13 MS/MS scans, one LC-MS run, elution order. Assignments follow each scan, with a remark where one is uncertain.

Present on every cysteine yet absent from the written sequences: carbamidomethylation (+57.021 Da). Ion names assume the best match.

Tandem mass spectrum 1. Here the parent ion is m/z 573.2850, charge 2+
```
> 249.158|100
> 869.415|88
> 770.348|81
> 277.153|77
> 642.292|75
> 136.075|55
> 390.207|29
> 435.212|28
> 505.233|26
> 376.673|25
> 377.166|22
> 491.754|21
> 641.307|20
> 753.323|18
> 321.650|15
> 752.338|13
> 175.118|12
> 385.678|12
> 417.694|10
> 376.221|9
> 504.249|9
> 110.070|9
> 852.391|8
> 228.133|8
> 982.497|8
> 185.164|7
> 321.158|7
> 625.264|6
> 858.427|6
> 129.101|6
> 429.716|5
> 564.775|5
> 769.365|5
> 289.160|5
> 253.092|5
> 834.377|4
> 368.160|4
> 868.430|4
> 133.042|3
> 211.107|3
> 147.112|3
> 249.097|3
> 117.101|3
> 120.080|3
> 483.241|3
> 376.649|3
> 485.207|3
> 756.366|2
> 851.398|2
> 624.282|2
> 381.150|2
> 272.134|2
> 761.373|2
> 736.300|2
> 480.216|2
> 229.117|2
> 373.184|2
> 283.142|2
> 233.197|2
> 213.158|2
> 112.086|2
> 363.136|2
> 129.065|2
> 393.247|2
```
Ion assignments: 175.12 y1, 289.16 y2, 390.21 y3, 505.23 y4, 642.29 y5, 321.65 y5 2+, 770.35 y6, 385.68 y6 2+, 869.42 y7, 435.21 y7 2+, 982.50 y8, 491.75 y8 2+, 277.15 b2, 376.22 b3, 756.37 b6, 272.13 y2-NH3, 373.18 y3-NH3, 624.28 y5-H2O, 625.26 y5-NH3, 752.34 y6-H2O, 753.32 y6-NH3, 376.67 y6-H2O 2+, 377.17 y6-NH3 2+, 852.39 y7-NH3, 483.24 y8-NH3 2+, 249.16 a2, 564.78 precursor-NH3 2+, 185.16 internal LV-CO, 213.16 internal LV, 228.13 internal VQ, 253.09 internal HN(+0.98), 381.15 internal QHN(+0.98), 480.22 internal VQHN(+0.98), 110.07 imm H, 112.09 imm R-NH3, 136.08 imm Y
Sequences that fit:
1. YLVQHN(+0.98)TNR: very high
Modifications: deamidation on N6 | Formula: C49H76N16O16 | Explained intensity: 87% | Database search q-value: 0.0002

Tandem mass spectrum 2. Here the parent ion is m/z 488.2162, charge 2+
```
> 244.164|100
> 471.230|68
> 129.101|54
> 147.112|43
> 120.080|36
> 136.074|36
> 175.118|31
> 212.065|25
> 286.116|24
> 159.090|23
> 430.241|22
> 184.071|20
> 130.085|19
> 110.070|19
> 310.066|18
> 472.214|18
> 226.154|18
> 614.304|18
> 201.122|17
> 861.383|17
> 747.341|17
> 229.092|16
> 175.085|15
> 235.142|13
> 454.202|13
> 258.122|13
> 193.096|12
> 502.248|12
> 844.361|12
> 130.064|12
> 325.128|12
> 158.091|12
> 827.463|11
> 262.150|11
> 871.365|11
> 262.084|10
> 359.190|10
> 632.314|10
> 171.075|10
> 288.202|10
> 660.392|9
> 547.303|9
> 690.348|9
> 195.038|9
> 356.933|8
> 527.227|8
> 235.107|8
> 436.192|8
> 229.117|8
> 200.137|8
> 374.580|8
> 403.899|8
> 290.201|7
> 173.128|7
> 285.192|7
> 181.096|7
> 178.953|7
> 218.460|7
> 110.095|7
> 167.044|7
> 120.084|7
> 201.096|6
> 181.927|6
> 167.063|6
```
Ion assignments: 147.11 y1, 244.16 y2, 430.24 y3, 632.31 y4, 747.34 y5, 861.38 y6, 229.09 b2, 129.10 y1-H2O, 130.09 y1-NH3, 226.15 y2-H2O, 614.30 y4-H2O, 844.36 y6-NH3, 212.07 b2-NH3, 201.10 a2, 159.09 imm W
Sequences that fit:
1. NNDW(+15.99)WPK: moderate

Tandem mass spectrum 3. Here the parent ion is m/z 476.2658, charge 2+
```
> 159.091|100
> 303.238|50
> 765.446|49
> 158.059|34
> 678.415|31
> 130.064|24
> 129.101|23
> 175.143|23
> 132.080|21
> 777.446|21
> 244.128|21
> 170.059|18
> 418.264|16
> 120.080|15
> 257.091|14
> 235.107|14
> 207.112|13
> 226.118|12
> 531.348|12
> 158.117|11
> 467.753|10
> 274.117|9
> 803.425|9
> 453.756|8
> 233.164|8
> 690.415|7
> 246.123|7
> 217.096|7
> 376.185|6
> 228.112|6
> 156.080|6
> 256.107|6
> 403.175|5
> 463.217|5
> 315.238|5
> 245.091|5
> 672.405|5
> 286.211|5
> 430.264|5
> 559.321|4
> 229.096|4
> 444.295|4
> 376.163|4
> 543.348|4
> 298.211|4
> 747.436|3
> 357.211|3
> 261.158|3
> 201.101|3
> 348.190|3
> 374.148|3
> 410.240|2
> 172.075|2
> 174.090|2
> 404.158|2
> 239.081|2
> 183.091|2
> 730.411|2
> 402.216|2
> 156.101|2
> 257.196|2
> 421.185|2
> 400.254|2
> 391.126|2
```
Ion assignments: 175.14 y1, 303.24 y2, 418.26 y3, 531.35 y4, 678.42 y5, 765.45 y6, 274.12 b2, 421.19 b3, 158.12 y1-NH3, 286.21 y2-NH3, 400.25 y3-H2O, 747.44 y6-H2O, 256.11 b2-H2O, 403.18 b3-H2O, 246.12 a2, 467.75 precursor-NH3 2+, 207.11 internal SF-CO, 217.10 internal SF-H2O, 233.16 internal FI-CO, 235.11 internal SF, 244.13 internal DK, 261.16 internal FI, 348.19 internal SFI, 357.21 internal IDK, 376.19 internal FID, 463.22 internal SFID, 120.08 imm F, 159.09 imm W
Sequences that fit:
1. WSFIDKK(+28.03): moderate
2. WSFIDK(+28.03)K: very low
These differ only in where the modification sits.

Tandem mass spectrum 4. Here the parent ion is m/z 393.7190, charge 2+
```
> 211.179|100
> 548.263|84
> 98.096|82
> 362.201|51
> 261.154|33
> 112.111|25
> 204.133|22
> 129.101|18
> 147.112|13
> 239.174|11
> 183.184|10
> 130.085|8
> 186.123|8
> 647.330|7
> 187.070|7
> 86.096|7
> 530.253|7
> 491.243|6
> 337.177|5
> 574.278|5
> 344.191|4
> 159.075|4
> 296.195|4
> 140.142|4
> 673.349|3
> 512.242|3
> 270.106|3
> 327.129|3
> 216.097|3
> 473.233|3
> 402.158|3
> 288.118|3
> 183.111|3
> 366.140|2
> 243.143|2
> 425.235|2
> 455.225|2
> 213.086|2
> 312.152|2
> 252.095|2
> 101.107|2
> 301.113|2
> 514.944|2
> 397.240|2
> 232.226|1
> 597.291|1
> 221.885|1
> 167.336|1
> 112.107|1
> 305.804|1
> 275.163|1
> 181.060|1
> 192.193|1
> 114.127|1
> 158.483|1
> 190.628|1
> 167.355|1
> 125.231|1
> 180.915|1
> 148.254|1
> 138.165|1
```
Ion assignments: 147.11 y1, 204.13 y2, 261.15 y3, 362.20 y4, 491.24 y5, 548.26 y6, 647.33 y7, 239.17 b2, 296.20 b3, 425.24 b4, 129.10 y1-H2O, 130.09 y1-NH3, 186.12 y2-H2O, 243.14 y3-H2O, 344.19 y4-H2O, 473.23 y5-H2O, 530.25 y6-H2O, 112.11 a1, 211.18 a2, 397.24 a4, 159.08 internal TG, 187.07 internal GE, 216.10 internal TGG, 270.11 internal GET-H2O, 288.12 internal GET, 86.10 imm L/I, 101.11 imm K
Sequences that fit:
1. (+26.02)-IVGETGGK: high
Modifications: an acetaldehyde adduct on the N-terminus | Explained intensity: 74% | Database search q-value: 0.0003

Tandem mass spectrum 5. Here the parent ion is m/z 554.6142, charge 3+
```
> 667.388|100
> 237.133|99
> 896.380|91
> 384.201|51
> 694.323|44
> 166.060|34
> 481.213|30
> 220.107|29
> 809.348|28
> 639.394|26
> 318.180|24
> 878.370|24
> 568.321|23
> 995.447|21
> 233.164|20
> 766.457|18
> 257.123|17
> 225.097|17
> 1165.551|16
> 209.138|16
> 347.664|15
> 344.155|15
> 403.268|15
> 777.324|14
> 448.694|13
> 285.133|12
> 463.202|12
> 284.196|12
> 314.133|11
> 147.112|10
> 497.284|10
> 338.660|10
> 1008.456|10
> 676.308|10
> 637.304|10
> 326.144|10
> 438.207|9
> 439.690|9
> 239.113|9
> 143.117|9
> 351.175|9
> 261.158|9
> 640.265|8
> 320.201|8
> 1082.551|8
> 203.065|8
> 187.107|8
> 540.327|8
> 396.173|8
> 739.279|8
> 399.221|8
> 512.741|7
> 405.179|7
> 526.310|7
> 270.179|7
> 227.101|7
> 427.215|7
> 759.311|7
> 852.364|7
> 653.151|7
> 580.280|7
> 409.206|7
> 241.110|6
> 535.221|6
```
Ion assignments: 257.12 y2, 344.16 y3, 481.21 y4, 241.11 y4 2+, 580.28 y5, 637.30 y6, 694.32 y7, 347.66 y7 2+, 809.35 y8, 405.18 y8 2+, 896.38 y9, 448.69 y9 2+, 995.45 y10, 1165.55 y12, 237.13 b2, 384.20 b3, 497.28 b4, 667.39 b6, 766.46 b7, 1082.55 b11, 239.11 y2-H2O, 326.14 y3-H2O, 463.20 y4-H2O, 676.31 y7-H2O, 338.66 y7-H2O 2+, 396.17 y8-H2O 2+, 878.37 y9-H2O, 439.69 y9-H2O 2+, 209.14 a2, 639.39 a6, 187.11 internal VS, 203.07 internal SD, 225.10 internal HS, 233.16 internal FL-CO, 261.16 internal FL, 270.18 internal GLV, 284.20 internal LGL, 285.13 internal HF, 318.18 internal FLG, 351.18 internal GGVH
Sequences that fit:
1. VHFLGLVSDGGVHSHT: very high
Modifications: none | Formula: C74H112N22O22 | Explained intensity: 76% | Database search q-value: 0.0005 | Termini: one end was not made by the enzyme

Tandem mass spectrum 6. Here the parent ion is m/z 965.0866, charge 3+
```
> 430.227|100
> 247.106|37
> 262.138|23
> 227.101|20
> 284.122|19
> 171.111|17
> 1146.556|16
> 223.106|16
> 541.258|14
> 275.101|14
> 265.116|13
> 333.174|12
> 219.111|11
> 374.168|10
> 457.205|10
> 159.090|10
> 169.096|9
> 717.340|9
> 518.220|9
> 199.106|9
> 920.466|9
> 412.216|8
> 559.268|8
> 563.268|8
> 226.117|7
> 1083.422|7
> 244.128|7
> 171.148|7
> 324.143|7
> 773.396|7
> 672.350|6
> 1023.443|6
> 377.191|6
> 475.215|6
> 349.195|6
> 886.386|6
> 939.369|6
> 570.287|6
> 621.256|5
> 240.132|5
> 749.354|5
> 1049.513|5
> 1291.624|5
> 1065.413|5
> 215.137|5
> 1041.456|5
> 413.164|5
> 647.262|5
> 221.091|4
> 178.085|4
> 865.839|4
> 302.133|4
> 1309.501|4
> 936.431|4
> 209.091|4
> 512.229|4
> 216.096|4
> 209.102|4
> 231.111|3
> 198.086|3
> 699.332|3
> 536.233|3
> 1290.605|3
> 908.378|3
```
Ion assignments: 262.14 y2, 333.17 y3, 430.23 y4, 559.27 y5, 672.35 y6, 773.40 y7, 920.47 y8, 1049.51 y9, 1146.56 y10, 1290.61 y12, 536.23 b4, 1041.46 b9, 244.13 y2-H2O, 412.22 y4-H2O, 541.26 y5-H2O, 275.10 b2-H2O, 518.22 b4-H2O, 647.26 b5-H2O, 886.39 b8-H2O, 1023.44 b9-H2O, 512.23 b9-H2O 2+, 865.84 b15-NH3 2+, 265.12 a2, 169.10 internal PA, 199.11 internal EP-CO, 209.09 internal EP-H2O, 209.10 internal AH, 215.14 internal TL, 227.10 internal EP, 240.13 internal PAA, 284.12 internal PAD, 324.14 internal HW, 374.17 internal PEF, 377.19 internal PAAH, 413.16 internal DEPA, 475.22 internal PEFT, 563.27 internal PAAHW, 717.34 internal PEFTLE, 159.09 imm W
Sequences that fit:
1. (+42.01)-SYKDEPAAHWTCDGSPEFTLEPADK: high
Modifications: acetylation on the N-terminus | Formula: C127H181N31O45S | Explained intensity: 69% | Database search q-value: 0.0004

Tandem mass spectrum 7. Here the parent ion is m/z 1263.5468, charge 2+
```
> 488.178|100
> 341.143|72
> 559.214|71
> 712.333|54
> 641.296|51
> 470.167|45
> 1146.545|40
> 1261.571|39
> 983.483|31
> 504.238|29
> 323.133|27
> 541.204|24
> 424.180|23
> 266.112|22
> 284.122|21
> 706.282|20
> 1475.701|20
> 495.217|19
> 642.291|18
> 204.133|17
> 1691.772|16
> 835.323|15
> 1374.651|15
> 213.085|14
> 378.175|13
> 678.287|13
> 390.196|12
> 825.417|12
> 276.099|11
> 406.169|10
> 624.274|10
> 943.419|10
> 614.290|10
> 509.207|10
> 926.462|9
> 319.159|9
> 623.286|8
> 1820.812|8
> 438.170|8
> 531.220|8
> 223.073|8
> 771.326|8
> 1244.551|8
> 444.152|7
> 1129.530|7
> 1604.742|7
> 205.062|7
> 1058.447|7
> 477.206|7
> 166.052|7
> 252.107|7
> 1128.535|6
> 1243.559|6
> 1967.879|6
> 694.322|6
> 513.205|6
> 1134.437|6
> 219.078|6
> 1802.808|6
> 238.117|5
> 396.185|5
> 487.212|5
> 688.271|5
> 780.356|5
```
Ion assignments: no ion series assigned
Sequences that fit: no reliable match

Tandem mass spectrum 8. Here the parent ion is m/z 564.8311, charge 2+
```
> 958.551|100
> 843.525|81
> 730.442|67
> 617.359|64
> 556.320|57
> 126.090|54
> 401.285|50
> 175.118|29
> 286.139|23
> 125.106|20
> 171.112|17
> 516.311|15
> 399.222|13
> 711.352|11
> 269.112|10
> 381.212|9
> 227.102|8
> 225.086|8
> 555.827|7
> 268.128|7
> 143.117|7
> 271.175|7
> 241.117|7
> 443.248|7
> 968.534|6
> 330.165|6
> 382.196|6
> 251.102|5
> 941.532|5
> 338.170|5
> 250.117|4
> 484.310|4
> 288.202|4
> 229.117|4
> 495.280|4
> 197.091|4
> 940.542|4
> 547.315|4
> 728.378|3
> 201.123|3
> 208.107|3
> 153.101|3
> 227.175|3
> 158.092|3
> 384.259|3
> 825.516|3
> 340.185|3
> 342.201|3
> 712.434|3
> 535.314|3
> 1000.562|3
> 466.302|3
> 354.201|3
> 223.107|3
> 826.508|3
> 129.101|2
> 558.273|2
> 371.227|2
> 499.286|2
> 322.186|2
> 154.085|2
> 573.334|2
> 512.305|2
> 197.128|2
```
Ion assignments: 175.12 y1, 288.20 y2, 401.29 y3, 516.31 y4, 617.36 y5, 730.44 y6, 843.53 y7, 958.55 y8, 171.11 b1, 286.14 b2, 399.22 b3, 512.31 b4, 728.38 b6, 158.09 y1-NH3, 271.18 y2-NH3, 384.26 y3-NH3, 499.29 y4-NH3, 712.43 y6-H2O, 825.52 y7-H2O, 940.54 y8-H2O, 941.53 y8-NH3, 268.13 b2-H2O, 269.11 b2-NH3, 381.21 b3-H2O, 382.20 b3-NH3, 495.28 b4-NH3, 711.35 b6-NH3, 143.12 a1, 371.23 a3, 484.31 a4, 555.83 precursor-H2O 2+, 556.32 precursor-NH3 2+, 201.12 internal DL-CO, 227.18 internal LL, 229.12 internal DL, 330.17 internal LTD, 342.20 internal DLL, 443.25 internal DLLT
Sequences that fit:
1. (+42.01)-KDLLTDILR: high
Modifications: acetylation on the N-terminus | Formula: C50H89N13O16 | Explained intensity: 80% | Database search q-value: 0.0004

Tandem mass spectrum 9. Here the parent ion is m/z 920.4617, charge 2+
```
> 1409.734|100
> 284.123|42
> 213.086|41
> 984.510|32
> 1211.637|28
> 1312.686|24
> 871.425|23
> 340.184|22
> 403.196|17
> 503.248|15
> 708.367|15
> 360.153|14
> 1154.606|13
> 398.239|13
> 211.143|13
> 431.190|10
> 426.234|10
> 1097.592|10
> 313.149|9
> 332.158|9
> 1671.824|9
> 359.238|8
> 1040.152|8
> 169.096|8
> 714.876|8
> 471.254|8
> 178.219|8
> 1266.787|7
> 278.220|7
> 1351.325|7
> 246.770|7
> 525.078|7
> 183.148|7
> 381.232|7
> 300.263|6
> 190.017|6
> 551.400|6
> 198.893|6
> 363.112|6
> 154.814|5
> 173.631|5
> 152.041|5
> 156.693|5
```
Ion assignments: 359.24 y3, 708.37 y6, 871.43 y7, 984.51 y8, 1097.59 y9, 1154.61 y10, 1211.64 y11, 1312.69 y12, 1409.73 y13, 1671.82 y15, 169.10 b2, 284.12 b3, 431.19 b4, 471.25 y4-NH3, 403.20 a4, 213.09 internal PD, 313.15 internal PTGG, 360.15 internal PDF, 426.23 internal PTGGI
Sequences that fit:
1. APDFPTGGIIYGYEGVR(+28.03): high
Modifications: dimethylation on R17 | Formula: C86H126N20O25 | Explained intensity: 68% | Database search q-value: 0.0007

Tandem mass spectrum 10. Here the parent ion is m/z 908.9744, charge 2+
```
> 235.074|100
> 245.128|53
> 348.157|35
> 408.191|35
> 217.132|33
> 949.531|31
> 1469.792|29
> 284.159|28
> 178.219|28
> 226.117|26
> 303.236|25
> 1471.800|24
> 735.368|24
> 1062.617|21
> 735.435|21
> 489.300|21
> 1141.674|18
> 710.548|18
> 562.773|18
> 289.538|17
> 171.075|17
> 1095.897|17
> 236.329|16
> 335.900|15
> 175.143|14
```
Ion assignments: 175.14 y1, 303.24 y2, 489.30 y4, 735.44 y6, 949.53 y8, 1062.62 y9, 1469.79 y12, 235.07 b2, 348.16 b3, 171.08 b2-CH4SO, 284.16 b3-CH4SO, 217.13 internal PF-CO, 245.13 internal PF, 408.19 internal PFY, 735.37 internal PFYIVD
Sequences that fit:
1. M(+15.99)SLPFYIVDVFADKK(+28.03): low
2. M(+15.99)SLPFYIVDVFADK(+28.03)K: very low
These differ only in where the modification sits.

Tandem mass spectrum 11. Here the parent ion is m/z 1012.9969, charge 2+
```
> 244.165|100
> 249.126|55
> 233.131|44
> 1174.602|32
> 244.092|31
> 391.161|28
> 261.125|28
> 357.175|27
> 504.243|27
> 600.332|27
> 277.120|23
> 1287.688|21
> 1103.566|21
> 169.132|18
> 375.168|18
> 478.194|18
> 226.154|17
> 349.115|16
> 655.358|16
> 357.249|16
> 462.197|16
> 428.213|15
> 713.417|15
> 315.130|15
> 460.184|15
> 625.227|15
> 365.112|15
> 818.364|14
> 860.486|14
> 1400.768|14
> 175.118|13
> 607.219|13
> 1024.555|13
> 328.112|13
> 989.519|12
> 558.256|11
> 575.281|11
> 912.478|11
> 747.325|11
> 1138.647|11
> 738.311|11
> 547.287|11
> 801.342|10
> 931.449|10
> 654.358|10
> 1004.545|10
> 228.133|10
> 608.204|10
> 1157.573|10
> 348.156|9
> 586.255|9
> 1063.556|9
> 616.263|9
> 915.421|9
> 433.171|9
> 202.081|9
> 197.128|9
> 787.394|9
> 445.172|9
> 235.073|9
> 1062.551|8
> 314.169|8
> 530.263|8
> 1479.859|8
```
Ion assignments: 244.17 y2, 357.25 y3, 600.33 y5, 713.42 y6, 860.49 y7, 989.52 y8, 1103.57 y9, 1174.60 y10, 1287.69 y11, 1400.77 y12, 277.12 b2, 391.16 b3, 478.19 b4, 625.23 b5, 738.31 b6, 226.15 y2-H2O, 1157.57 y10-NH3, 460.18 b4-H2O, 607.22 b5-H2O, 608.20 b5-NH3, 787.39 b7-CH4SO, 249.13 a2, 202.08 internal NS, 228.13 internal IN, 233.13 internal M(+15.99)L-CO, 235.07 internal SM(+15.99), 244.09 internal NE, 261.13 internal M(+15.99)L, 315.13 internal ANE, 348.16 internal SM(+15.99)L, 349.12 internal NSM(+15.99), 357.18 internal INE, 428.21 internal LANE, 462.20 internal INSM(+15.99), 504.24 internal NEFI
Sequences that fit:
1. M(+31.99)INSM(+15.99)LLANEFINELPK: high
Modifications: dioxidation on M1 and oxidation on M5 | Formula: C88H145N21O29S2 | Explained intensity: 70% | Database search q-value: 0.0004

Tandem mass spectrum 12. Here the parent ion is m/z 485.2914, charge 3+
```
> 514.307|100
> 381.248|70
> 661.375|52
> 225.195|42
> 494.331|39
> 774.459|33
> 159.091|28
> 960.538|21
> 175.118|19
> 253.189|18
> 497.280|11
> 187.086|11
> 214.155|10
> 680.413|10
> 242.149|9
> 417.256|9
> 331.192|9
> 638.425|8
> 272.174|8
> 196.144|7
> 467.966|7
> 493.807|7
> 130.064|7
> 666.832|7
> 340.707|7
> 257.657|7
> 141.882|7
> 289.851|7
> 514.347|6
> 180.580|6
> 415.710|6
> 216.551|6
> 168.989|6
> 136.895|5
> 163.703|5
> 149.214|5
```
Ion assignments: 175.12 y1, 417.26 y3, 514.31 y4, 257.66 y4 2+, 661.38 y5, 331.19 y5 2+, 774.46 y6, 960.54 y7, 253.19 b2, 381.25 b3, 494.33 b4, 680.41 b5, 497.28 y4-NH3, 225.20 a2, 214.16 internal LQ-CO, 242.15 internal LQ, 159.09 imm W
Sequences that fit:
1. (+26.02)-LLQIWLFPNKR: high
Modifications: an acetaldehyde adduct on the N-terminus | Explained intensity: 79% | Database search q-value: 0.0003

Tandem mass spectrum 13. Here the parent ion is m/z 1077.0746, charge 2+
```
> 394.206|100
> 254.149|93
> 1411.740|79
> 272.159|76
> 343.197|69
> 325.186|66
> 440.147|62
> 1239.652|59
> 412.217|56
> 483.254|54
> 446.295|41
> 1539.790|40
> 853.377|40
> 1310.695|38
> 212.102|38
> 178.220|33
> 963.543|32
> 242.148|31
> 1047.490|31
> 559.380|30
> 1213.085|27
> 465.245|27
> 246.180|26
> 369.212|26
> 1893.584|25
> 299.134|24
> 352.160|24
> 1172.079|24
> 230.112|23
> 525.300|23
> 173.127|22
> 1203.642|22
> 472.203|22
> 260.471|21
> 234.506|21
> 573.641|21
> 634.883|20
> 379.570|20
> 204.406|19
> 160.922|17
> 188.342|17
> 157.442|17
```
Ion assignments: 246.18 y2, 446.30 y4, 559.38 y5, 963.54 y8, 1239.65 y10, 1310.70 y11, 1411.74 y12, 1539.79 y13, 272.16 b3, 343.20 b4, 254.15 b3-H2O, 325.19 b4-H2O, 412.22 b5-H2O, 483.25 b6-H2O, 212.10 internal QT-H2O, 230.11 internal QT, 242.15 internal LQ, 440.15 internal FEM(+31.99)
Sequences that fit:
1. ASLASALQTAFEM(+31.99)LQLTVVK: high
Modifications: dioxidation on M13 | Formula: C95H161N23O31S | Explained intensity: 59% | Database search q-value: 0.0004

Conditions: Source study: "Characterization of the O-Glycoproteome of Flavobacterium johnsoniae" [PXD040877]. The sample originates from Flavobacterium johnsoniae UW101. Conditions of this sample: strain: UW101; material: soluble fraction; extract: SDS-PAGE gel bands, trypsin digest. Enzyme: trypsin. Recorded on Orbitrap Fusion Lumos.